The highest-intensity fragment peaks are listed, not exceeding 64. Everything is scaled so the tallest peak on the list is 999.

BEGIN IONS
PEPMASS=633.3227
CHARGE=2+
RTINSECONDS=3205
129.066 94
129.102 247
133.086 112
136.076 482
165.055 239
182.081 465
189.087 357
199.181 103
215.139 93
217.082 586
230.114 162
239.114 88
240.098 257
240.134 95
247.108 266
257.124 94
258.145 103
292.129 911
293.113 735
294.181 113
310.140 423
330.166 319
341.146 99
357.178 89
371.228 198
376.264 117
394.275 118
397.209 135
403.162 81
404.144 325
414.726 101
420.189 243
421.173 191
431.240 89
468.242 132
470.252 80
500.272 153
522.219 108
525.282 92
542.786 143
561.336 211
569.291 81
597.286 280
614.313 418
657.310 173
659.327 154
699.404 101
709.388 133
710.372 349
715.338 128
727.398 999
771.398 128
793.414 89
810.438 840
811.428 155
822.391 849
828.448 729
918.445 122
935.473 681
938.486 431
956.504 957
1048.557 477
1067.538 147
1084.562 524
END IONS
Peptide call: KEIENLTQQY
Confidence in the match: 99%
Formula: C55H88N14O20
Calculated monoisotopic mass: 1264.6299 Da
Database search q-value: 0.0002
Source protein: Myosin-11 (MYH11, P35749)
Peak identities: Y immonium = 136.076, y1 = 182.081, internal LT = 215.139, internal TQ = 230.114, b2-18 = 240.134, internal QQ = 257.124, b2 = 258.145, y2-18 = 292.129, y2-17 = 293.113, y2 = 310.140, internal IEN = 357.178, b3 = 371.228, b7^2 = 414.726, y3-18 = 420.189, y3-17 = 421.173, b4 = 500.272, y4-17 = 522.219, b9^2 = 542.786, b5-17 = 597.286, b5 = 614.313, a6 = 699.404, b6-18 = 709.388, b6-17 = 710.372, b6 = 727.398, b7-18 = 810.438, b7 = 828.448, b8-18 = 938.486, b8 = 956.504, b9-17 = 1067.538, b9 = 1084.562

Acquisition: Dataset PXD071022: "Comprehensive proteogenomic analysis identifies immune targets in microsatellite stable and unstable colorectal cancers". Sample organism: Homo sapiens. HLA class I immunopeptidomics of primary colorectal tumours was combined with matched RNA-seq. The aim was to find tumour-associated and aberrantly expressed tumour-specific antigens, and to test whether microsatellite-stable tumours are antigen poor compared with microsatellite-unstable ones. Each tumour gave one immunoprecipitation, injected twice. Recorded for this sample: material: primary tumor tissue (rectum); clinical group: rectum adenocarcinoma; extract: HLA class I peptides (W6/32 immunoprecipitation). Keep in mind that nobody digested this sample with a protease before measuring it. The experiment used Orbitrap Ascend as its mass spectrometer.